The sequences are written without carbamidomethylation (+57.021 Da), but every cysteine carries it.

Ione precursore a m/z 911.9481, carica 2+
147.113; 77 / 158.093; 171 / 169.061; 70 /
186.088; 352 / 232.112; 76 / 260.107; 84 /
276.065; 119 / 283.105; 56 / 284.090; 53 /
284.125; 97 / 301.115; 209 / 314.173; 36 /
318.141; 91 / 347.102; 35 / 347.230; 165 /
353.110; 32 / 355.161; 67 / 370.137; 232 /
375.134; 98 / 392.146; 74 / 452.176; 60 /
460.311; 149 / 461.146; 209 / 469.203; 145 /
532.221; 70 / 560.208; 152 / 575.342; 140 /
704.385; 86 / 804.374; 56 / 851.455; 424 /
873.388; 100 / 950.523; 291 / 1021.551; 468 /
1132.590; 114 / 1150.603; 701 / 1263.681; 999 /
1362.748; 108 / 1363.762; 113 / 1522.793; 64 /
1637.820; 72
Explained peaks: 147.113 is y1, 158.093 is a2, 169.061 is b2-NH3, 186.088 is b2, 232.112 is CV-CO internal, 260.107 is CV internal, 276.065 is DC internal, 283.105 is b3-H2O, 284.090 is b3-NH3, 301.115 is b3, 314.173 is IEA internal, 347.102 is ADC internal, 347.230 is y3, 375.134 is DCV internal, 392.146 is FED internal, 460.311 is y4, 461.146 is b4, 532.221 is a5, 560.208 is b5, 575.342 is y5, 704.385 is y6, 851.455 is y7, 873.388 is b8, 950.523 is y8, 1021.551 is y9, 1132.590 is y10-H2O, 1150.603 is y10, 1263.681 is y11, 1362.748 is y12, 1363.762 is y12+i, 1522.793 is y13, 1637.820 is y14
Interpretation: NADCVIEAVFEDLSIK
Certainty: very high
Bonds covered: 13 of 15 | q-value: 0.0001 | Protein: Trifunctional enzyme subunit alpha, mitochondrial (LOC113493488, A0A7E5VG73) | Residues: 438-453 | Species: Trichoplusia ni

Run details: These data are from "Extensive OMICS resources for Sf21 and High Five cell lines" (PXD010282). Organisms in this study: Spodoptera frugiperda and Trichoplusia ni. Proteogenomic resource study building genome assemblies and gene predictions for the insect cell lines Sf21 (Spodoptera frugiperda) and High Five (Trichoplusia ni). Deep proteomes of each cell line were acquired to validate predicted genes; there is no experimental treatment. The sample was digested using trypsin. Fragments with a clear isotope pattern were recalculated as singly charged ions.